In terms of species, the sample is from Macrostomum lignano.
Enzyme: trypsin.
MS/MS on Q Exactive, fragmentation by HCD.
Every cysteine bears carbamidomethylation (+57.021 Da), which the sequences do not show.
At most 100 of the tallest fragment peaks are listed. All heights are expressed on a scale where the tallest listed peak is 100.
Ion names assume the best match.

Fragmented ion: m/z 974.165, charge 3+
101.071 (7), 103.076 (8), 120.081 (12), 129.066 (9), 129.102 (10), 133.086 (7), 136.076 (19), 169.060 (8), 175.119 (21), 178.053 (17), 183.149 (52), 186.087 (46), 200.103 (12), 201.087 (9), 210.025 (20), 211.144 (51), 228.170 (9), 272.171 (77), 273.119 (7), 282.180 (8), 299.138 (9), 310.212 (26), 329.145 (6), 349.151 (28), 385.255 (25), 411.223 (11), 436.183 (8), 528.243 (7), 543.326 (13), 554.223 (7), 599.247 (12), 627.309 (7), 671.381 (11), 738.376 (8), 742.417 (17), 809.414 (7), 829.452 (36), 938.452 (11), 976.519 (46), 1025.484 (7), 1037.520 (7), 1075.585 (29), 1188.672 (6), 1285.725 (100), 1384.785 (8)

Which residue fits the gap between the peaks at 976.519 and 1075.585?
Peak-to-peak difference 99.066; matches valine (V), residue mass 99.068.

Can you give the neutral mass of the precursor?
With 1.00728 as the proton mass, (m/z − 1.00728) × 3 = 2919.473 Da.

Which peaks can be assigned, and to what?
imm Q at 101.071, imm F at 120.081, internal AG at 129.066, imm Y at 136.076, b2-17 at 169.060, y1 at 175.119, internal PI-28 at 183.149, b2 at 186.087, internal AQ at 200.103, internal EA at 201.087, internal PI at 211.144, y2 at 272.171, internal PAL at 282.180, internal VPI at 310.212, internal QAE at 329.145, b3 at 349.151, y3 at 385.255, internal PALE at 411.223, y5 at 543.326, b5 at 599.247, y6 at 671.381, y7 at 742.417, y8 at 829.452, y9 at 976.519, y10 at 1075.585, y11 at 1188.672, y12 at 1285.725, y13 at 1384.785

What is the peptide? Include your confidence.
GQYYSPALEAGAQAEVPIVFSAQSAIPR
Match probability: 0.99

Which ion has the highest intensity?
The identity of the m/z 1285.725 peak is y12: the last 12 residues (PIVFSAQSAIPR), charge 1+.